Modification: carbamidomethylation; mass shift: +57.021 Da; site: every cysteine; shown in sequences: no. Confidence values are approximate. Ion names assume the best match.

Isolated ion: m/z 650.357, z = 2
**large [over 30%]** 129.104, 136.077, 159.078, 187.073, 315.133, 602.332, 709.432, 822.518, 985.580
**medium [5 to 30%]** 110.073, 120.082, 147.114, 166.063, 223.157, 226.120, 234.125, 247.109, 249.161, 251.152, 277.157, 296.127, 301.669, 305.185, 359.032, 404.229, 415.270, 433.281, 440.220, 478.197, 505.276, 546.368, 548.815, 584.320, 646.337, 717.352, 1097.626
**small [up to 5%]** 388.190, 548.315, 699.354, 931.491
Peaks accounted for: 147.114 y1, 305.185 y3, 433.281 y4, 546.368 y5, 709.432 y6, 822.518 y7, 985.580 y8, 187.073 b2, 315.133 b3, 478.197 b4, 129.104 y1-H2O, 415.270 y4-H2O, 548.315 y9-H2O^2, 548.815 y9-NH3^2, 159.078 a2, 249.161 int YL-CO, 277.157 int YL, 440.220 int YLY, 136.077 immonium Y
Best candidate: DAQYLYLKGTK (prob. 99%)
Elemental formula: C60H94N14O18; Monoisotopic mass: 1298.6871 Da; Explained intensity: 60%; Bond coverage: 8 of 10; Protein: tRNA wybutosine-synthesizing protein 5 (TYW5, A2RUC4); Position in protein: 184-194; Precursor neutral mass: 1298.699 Da; Stretches of unproven order: D1-A2, G9-T10

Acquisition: Sample origin: Homo sapiens. The proteins had been digested by trypsin. Fragmentation was done with HCD.